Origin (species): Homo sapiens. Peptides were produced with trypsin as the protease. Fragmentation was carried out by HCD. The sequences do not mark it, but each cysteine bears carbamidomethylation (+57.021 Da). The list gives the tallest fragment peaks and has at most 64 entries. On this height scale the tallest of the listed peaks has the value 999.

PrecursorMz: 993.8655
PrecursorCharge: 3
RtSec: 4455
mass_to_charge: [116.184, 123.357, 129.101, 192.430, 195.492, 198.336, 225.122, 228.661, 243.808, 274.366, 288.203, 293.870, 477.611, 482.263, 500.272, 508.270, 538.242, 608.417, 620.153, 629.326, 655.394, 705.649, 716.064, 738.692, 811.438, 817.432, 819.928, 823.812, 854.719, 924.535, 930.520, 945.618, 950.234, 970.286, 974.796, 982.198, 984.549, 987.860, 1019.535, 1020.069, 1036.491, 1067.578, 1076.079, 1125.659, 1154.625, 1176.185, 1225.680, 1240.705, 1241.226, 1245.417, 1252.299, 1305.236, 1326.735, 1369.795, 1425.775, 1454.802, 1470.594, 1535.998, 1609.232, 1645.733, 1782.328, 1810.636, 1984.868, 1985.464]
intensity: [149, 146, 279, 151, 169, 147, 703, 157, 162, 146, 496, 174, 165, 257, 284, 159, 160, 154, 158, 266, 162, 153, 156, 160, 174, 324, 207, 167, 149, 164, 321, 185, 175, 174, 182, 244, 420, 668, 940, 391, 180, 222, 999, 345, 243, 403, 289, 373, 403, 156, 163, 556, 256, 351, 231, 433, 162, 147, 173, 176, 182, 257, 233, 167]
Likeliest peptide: [Acetyl]-LSKEETVLATVQALQTASHLSQQADLR, fairly high
Precursor error: +2.5 ppm
Backbone bonds with an ion: 8 of 26
Source protein: Dolichyl-diphosphooligosaccharide--protein glycosyltransferase subunit 2 (RPN2, P04844)
Fragment ions: 288.20 = y2 +LR, 817.43 = y7, 1067.58 = y9 +HL, 819.93 = y15^2, 1019.54 = y19^2, 1076.08 = y20^2 +L, 500.27 = b4, 629.33 = b5 +E, 225.12 = b2-H2O, 482.26 = b4-H2O, 987.86 = prec-H2O^3